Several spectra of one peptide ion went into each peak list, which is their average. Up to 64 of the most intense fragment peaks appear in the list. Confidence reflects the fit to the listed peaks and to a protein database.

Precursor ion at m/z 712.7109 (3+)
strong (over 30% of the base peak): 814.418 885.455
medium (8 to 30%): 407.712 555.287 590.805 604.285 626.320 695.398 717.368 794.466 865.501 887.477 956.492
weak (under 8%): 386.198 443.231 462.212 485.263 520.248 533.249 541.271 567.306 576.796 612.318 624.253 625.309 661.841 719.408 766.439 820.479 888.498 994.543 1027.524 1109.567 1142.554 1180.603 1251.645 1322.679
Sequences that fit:
- VKGEAPLVAEDAAAPLAAADEK, probability 99%
Modifications: none
Chemical formula: C93H154N24O33
Intensity explained: 87%
Bond coverage: 13 of 21
Interpreted peaks: 814.42: y_8+, 885.46: y_9+, 794.47: b_8+, 956.49: y_10+, 695.40: b_7+, 590.81: b_12++, 407.71: y_8++, 555.29: b_11++, 604.29: y_6+, 865.50: b_9+, 626.32: b_13++, 717.37: y_7+, 533.25: y_5+, 661.84: b_14++, 443.23: y_9++, 1109.57: b_11+, 1027.52: y_11+, 485.26: b_5+, 462.21: y_4+, 1142.55: y_12+, 625.31: internal PLVAED, 1322.68: b_14+, 1180.60: b_12+, 994.54: b_10+, 386.20: internal KGEA, 1251.65: b_13+

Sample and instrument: Organism(s): Zea mays. Spectra were acquired by CID fragmentation.